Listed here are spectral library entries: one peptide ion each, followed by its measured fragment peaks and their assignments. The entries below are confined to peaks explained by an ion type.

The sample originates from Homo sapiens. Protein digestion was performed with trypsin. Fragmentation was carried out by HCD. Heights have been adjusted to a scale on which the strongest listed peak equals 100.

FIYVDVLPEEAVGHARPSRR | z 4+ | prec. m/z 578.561
102.055 : 2 = imm(E);
110.071 : 2 = imm(H);
120.080 : 100 = imm(F);
136.075 : 19 = imm(Y);
175.118 : 15 = y1;
187.107 : 5 = int(VD-CO);
199.107 : 5 = int(PE-CO);
215.101 : 8 = int(VD);
227.102 : 5 = int(PE);
233.164 : 40 = a2;
235.143 : 15 = int(YV-CO);
261.158 : 14 = b2;
263.138 : 10 = int(YV);
314.169 : 6 = int(VDV);
378.164 : 19 = int(YVD);
424.220 : 5 = b3;
468.764 : 6 = y8²⁺;
477.233 : 6 = int(YVDV);
487.925 : 21 = y13³⁺;
491.248 : 2 = int(IYVD);
525.619 : 2 = y14³⁺;
553.816 : 2 = y10²⁺;
609.326 : 3 = y11-H2O²⁺;
618.336 : 10 = y11²⁺;
638.312 : 2 = b5;
682.856 : 7 = y12²⁺;
722.376 : 8 = y13-H2O²⁺;
722.870 : 11 = y13-NH3²⁺;
731.384 : 69 = y13²⁺;
778.921 : 2 = y14-H2O²⁺;
787.930 : 8 = y14²⁺;
837.458 : 6 = y15²⁺;
894.971 : 10 = y16²⁺
Estimated confidence: firm, 99%

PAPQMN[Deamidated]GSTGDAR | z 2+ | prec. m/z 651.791
101.071 : 11 = imm(Q);
112.087 : 3 = imm(R-NH3);
141.102 : 43 = a2;
157.109 : 2 = y1-H2O;
158.093 : 5 = y1-NH3;
169.097 : 27 = b2;
173.056 : 3 = int(N[Deamidated]G);
175.119 : 20 = y1;
198.123 : 18 = int(PQ-CO);
226.118 : 87 = int(PQ);
229.130 : 1 = y2-NH3;
244.092 : 6 = int(GDA);
246.156 : 100 = y2;
297.157 : 2 = int(APQ);
344.156 : 1 = y3-NH3;
357.159 : 11 = int(PQM);
394.210 : 5 = b4;
418.204 : 5 = y4;
472.186 : 18 = int(PQMN[Deamidated]);
519.257 : 10 = y5;
525.250 : 1 = b5;
559.233 : 5 = y11-NH3²⁺;
567.745 : 16 = y11²⁺;
606.285 : 9 = y6;
663.306 : 53 = y7;
778.331 : 43 = y8;
891.363 : 2 = y9-H2O;
909.372 : 78 = y9;
1019.421 : 2 = y10-H2O;
1020.396 : 10 = y10-NH3;
1037.430 : 16 = y10;
1134.483 : 27 = y11;
1205.520 : 5 = y12
Estimated confidence: firm, 99%

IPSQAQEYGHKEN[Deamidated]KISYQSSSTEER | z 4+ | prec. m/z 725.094
136.075 : 4 = imm(Y);
175.118 : 3 = y1;
183.149 : 10 = a2;
211.144 : 6 = b2;
295.139 : 2 = int(PSQ-H2O);
304.162 : 8 = y2;
313.151 : 5 = int(PSQ);
384.190 : 4 = int(PSQA);
497.273 : 2 = b5;
621.285 : 11 = y5;
641.979 : 5 = y16³⁺;
696.825 : 63 = y24⁴⁺;
697.073 : 100 = y24⁴⁺ 13C;
697.323 : 89 = y24⁴⁺ 13C2;
707.857 : 3 = y12²⁺;
708.319 : 16 = y6;
715.340 : 4 = y18³⁺;
754.374 : 3 = b7;
795.350 : 31 = y7;
824.725 : 7 = y21³⁺;
829.891 : 4 = y14²⁺;
867.395 : 11 = y22³⁺;
885.405 : 3 = y15-NH3²⁺;
896.410 : 36 = y23³⁺;
897.436 : 5 = b16-H2O²⁺;
917.449 : 3 = b8;
923.413 : 17 = y8;
928.761 : 35 = y24³⁺;
1086.488 : 4 = y9;
1173.499 : 10 = y10
Estimated confidence: good, 85%
Lower-ranked matches: IPSQAQEYGHKENKISYQSSSTEER selected as M+1 (speculative, 10%)

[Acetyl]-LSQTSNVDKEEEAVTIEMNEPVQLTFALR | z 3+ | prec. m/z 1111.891
243.133 : 3 = b2;
244.092 : 3 = int(NE);
246.090 : 2 = int(MN);
288.203 : 8 = y2;
325.187 : 5 = int(PVQ);
344.181 : 11 = int(TIE);
359.240 : 12 = y3;
371.190 : 2 = b3;
375.134 : 4 = int(EMN);
438.271 : 2 = int(PVQL);
472.238 : 3 = b4;
504.176 : 3 = int(EMNE);
506.309 : 10 = y4;
522.811 : 3 = y9²⁺;
607.354 : 18 = y5;
701.819 : 19 = b12²⁺;
720.439 : 10 = y6;
728.329 : 3 = b13-H2O²⁺;
737.338 : 31 = b13²⁺;
772.385 : 14 = b7;
786.876 : 3 = b14²⁺;
787.376 : 4 = b14²⁺ 13C;
828.394 : 28 = b15-H2O²⁺;
837.397 : 10 = b15²⁺;
848.500 : 11 = y7;
884.940 : 3 = b16-H2O²⁺;
885.436 : 8 = b16-NH3²⁺;
887.408 : 3 = b8;
958.453 : 3 = b17²⁺;
1044.620 : 100 = y9;
1144.549 : 3 = b10;
1145.519 : 4 = b20²⁺;
1173.663 : 19 = y10;
1273.598 : 3 = b11;
1287.707 : 39 = y11;
1402.627 : 8 = b12;
1418.743 : 24 = y12;
1473.672 : 10 = b13;
1530.763 : 9 = y13-NH3;
1547.797 : 25 = y13;
1555.725 : 4 = b14-NH3;
1572.739 : 20 = b14;
1655.778 : 4 = b15-H2O;
1660.875 : 4 = y14;
1761.913 : 4 = y15;
1786.875 : 3 = b16
Estimated confidence: firm, 99%

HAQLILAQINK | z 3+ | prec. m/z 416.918
110.071 : 11 = imm(H);
129.102 : 12 = y1-H2O;
130.086 : 4 = y1-NH3;
147.113 : 7 = y1;
157.133 : 4 = int(LA-CO);
181.108 : 1 = a2;
185.128 : 5 = int(LA);
199.180 : 4 = int(LI-CO);
200.103 : 14 = int(AQ);
209.103 : 18 = b2;
214.153 : 1 = int(QL-CO);
227.174 : 1 = int(LI);
228.133 : 3 = int(IN);
242.148 : 3 = int(QL);
243.145 : 2 = y2-H2O;
244.129 : 5 = y2-NH3;
261.155 : 27 = y2;
282.168 : 1 = b5²⁺;
313.186 : 22 = int(AQL);
319.150 : 29 = b3-H2O;
337.161 : 40 = b3;
343.711 : 1 = y6²⁺;
357.212 : 2 = y3-NH3;
374.239 : 18 = y3;
422.249 : 14 = a4;
426.271 : 4 = int(AQLI);
432.233 : 4 = b4-H2O;
450.245 : 100 = b4;
484.286 : 5 = y4-H2O;
485.271 : 13 = y4-NH3;
502.297 : 17 = y4;
535.334 : 8 = a5;
545.318 : 1 = b5-H2O;
556.304 : 1 = y5-NH3;
563.329 : 39 = b5;
573.334 : 42 = y5;
669.388 : 1 = y6-NH3;
676.413 : 7 = b6;
686.417 : 48 = y6;
799.507 : 2 = y7
Estimated confidence: firm, 99%

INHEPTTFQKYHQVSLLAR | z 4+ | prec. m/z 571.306
110.072 : 27 = imm(H);
120.081 : 37 = imm(F);
136.076 : 4 = imm(Y);
175.119 : 22 = y1;
200.140 : 7 = a2;
211.107 : 9 = b2-NH3;
228.134 : 12 = b2;
239.113 : 9 = int(HE-CO);
246.156 : 10 = y2;
249.098 : 8 = int(HE-H2O);
252.109 : 16 = int(NH);
267.109 : 32 = int(HE);
276.134 : 6 = int(FQ);
301.129 : 8 = int(YH);
347.180 : 7 = b3-H2O;
348.167 : 5 = b3-NH3;
359.240 : 23 = y3;
365.194 : 20 = b3;
381.151 : 19 = int(NHE);
384.740 : 18 = y7-H2O²⁺;
462.276 : 11 = y8²⁺;
466.241 : 6 = a4;
472.324 : 23 = y4;
477.207 : 9 = b4-NH3;
494.235 : 27 = b4;
497.280 : 5 = y12³⁺;
499.580 : 4 = b12³⁺;
514.523 : 6 = y17⁴⁺;
514.777 : 9 = y17⁴⁺ 13C;
515.027 : 6 = y17⁴⁺ 13C2;
542.266 : 11 = b13³⁺;
543.034 : 7 = y18⁴⁺;
543.284 : 11 = y18⁴⁺ 13C;
543.805 : 11 = y9²⁺;
557.282 : 6 = int(QKYH);
559.356 : 100 = y5;
567.053 : 8 = prec-NH3⁴⁺;
567.296 : 12 = int(FQKY);
596.997 : 10 = y15³⁺;
607.854 : 16 = y10²⁺;
658.425 : 50 = y6;
662.880 : 13 = y11-H2O²⁺;
663.376 : 24 = y11-NH3²⁺;
671.888 : 14 = y11²⁺;
685.698 : 10 = y17³⁺;
692.335 : 8 = b6;
723.712 : 4 = y18³⁺;
745.417 : 21 = y12²⁺;
748.869 : 13 = b12²⁺;
769.461 : 5 = y7-NH3;
775.375 : 8 = b7-H2O;
786.486 : 27 = y7;
793.387 : 8 = b7;
795.944 : 9 = y13²⁺;
796.447 : 15 = y13²⁺ 13C;
886.485 : 8 = y15-NH3²⁺;
894.993 : 31 = y15²⁺;
923.546 : 19 = y8;
940.458 : 5 = b8;
1086.604 : 16 = y9;
1214.701 : 6 = y10
Estimated confidence: firm, 99%